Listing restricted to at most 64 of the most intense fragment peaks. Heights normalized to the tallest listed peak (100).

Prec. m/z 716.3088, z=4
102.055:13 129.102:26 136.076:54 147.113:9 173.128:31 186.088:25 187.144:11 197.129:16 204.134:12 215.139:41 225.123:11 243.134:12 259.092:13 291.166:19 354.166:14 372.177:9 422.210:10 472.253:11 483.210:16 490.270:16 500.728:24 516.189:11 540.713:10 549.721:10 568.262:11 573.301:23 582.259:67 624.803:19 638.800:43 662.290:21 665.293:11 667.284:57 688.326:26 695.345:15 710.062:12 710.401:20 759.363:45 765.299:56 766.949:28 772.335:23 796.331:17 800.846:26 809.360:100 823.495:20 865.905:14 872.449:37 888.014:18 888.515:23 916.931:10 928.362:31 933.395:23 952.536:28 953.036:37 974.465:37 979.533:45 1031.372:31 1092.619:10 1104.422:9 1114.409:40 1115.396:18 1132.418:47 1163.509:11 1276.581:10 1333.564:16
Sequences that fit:
* RFNEDCYCTIGQVGNTQHMNEMSGK [0.99]
Modified residues: none | Monoisotopic mass: 2861.1990 Da | Matched intensity: 50% | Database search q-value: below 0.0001 | Residues whose order the peaks leave open: R1-D5, G11-V13, G14-Q17, N20-E21
Assignments: 102.055 = imm. E | 129.102 = y1-H2O | 136.076 = imm. Y | 147.113 = y1 | 186.088 = int(GQ) | 187.144 = int(TI-CO) | 197.129 = int(TI-H2O) | 204.134 = y2 | 215.139 = int(TI) | 291.166 = y3 | 422.210 = y4 | 516.189 = b8++ | 662.290 = b5 | 665.293 = y6 | 667.284 = y12++ | 765.299 = b6 | 772.335 = y14-NH3++ | 796.331 = y7 | 800.846 = y15-NH3++ | 809.360 = y15++ | 865.905 = y16++ | 928.362 = b7 | 933.395 = y8 | 1031.372 = b8 | 1104.422 = a9 | 1114.409 = b9-H2O | 1115.396 = b9-NH3 | 1132.418 = b9 | 1333.564 = y12
Probably mixed in: TVDDFRHEYIIADTPEAR, charge 3, m/z 716.69; its peaks: 472.253 = y4 | 573.301 = y5 | 688.326 = y6 | 759.363 = y7 | 872.449 = y8 | 1163.509 = b9

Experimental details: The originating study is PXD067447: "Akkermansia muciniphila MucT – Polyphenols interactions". Origin (species): Akkermansia muciniphila ATCC BAA-835. The sample: strain: MucT (ATCC BAA-835); material: cells; medium: basal medium; treatment: vehicle control; time: 12 h. Enzyme used for proteolysis: trypsin. Spectra from Orbitrap Exploris 480, fragmentation method HCD.